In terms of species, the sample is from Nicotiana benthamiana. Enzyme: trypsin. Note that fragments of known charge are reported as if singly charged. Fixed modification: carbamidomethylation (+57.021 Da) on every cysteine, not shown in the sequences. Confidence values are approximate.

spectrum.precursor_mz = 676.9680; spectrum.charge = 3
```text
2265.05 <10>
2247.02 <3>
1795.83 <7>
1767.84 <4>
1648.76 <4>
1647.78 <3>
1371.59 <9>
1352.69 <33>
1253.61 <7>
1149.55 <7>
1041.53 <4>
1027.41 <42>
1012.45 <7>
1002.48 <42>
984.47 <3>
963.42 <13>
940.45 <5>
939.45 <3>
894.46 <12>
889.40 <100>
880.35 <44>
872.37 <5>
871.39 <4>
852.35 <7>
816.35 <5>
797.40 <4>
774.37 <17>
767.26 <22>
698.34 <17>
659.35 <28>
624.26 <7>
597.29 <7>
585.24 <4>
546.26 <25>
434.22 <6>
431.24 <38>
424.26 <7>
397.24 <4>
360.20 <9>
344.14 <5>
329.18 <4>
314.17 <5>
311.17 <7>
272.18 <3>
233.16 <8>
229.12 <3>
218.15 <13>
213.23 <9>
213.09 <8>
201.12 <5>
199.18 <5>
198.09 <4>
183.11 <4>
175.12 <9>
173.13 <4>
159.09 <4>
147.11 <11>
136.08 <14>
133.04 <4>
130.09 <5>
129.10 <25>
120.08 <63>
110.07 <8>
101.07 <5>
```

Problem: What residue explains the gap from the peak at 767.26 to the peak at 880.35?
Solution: gap=113.09; residue=leucine or isoleucine (L/I); residue mass=113.08

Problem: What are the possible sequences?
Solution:
1) KGNM(ox)CCLFIN(deam)DLDAGAGR, 99%

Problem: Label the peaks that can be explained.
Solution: 175.12 [y1] | 360.20 [y4] | 431.24 [y5] | 546.26 [y6] | 659.35 [y7] | 774.37 [y8] | 889.40 [y9] | 1002.48 [y10] | 1149.55 [y11] | 767.26 [b6] | 880.35 [b7] | 1027.41 [b8] | 871.39 [y9-H2O] | 872.37 [y9-NH3] | 984.47 [y10-H2O] | 816.35 [b7-CH4SO] | 963.42 [b8-CH4SO] | 852.35 [a7] | 201.12 [int(IN(deam)-CO)] | 229.12 [int(IN(deam))] | 344.14 [int(IN(deam)D)] | 120.08 [immonium F] | 133.04 [immonium C(cam)]